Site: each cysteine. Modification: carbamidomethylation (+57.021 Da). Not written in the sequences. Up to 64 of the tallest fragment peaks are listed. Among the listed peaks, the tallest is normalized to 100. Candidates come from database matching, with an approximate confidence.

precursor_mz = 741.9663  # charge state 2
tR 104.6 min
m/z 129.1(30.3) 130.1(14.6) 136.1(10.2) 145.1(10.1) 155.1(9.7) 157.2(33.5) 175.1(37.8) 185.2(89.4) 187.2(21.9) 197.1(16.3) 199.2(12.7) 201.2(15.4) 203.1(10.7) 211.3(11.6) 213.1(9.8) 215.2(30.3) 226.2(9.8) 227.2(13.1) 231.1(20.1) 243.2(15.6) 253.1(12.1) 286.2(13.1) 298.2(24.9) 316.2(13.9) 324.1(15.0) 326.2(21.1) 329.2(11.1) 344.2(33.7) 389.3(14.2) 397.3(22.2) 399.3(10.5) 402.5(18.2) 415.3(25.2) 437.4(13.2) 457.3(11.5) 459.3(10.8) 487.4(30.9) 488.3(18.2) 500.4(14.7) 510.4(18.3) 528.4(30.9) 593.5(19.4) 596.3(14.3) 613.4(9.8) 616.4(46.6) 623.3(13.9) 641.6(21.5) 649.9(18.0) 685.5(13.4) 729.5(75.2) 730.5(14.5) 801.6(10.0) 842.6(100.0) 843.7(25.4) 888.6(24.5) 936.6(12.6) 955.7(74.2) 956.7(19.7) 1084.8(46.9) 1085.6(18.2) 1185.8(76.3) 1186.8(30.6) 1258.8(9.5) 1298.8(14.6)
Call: LAITELLIEALKR (prob. 99%)
Modifications: none
Formula: C68H123N17O19
Theoretical neutral mass: 1481.9181 Da
Intensity explained: 59%
Bond coverage: 10 of 12
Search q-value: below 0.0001
Residues the ladder does not order: A10-K12
Interpreted peaks:
  175.1 y1 +R
  487.4 y4 +ALK
  616.4 y5 +E
  729.5 y6 +I
  842.6 y7 +L
  955.7 y8 +L
  1084.8 y9 +E
  1185.8 y10 +T
  593.5 y10²⁺
  1298.8 y11 +I
  649.9 y11²⁺
  685.5 y12²⁺ +A
  185.2 b2 +LA
  298.2 b3 +I
  399.3 b4 +T
  528.4 b5 +E
  510.4 b5-H2O
  500.4 a5
  613.4 a6
  157.2 a2 or y1-H2O
  730.5 y6 isotope
  843.7 y7 isotope
  956.7 y8 isotope
  1085.6 y9 isotope
  1186.8 y10 isotope

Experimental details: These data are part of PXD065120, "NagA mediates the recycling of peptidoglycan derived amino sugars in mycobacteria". The specimen is from Mycolicibacterium smegmatis. Experimental condition: material: whole cells; medium: Middlebrook 7H9; time: mid-exponential phase (OD600 0.8); genotype: wild type. The digesting enzyme was trypsin. Measurements were performed with Orbitrap Fusion as the instrument. Low-resolution MS/MS; allow 0.5 m/z on fragment masses.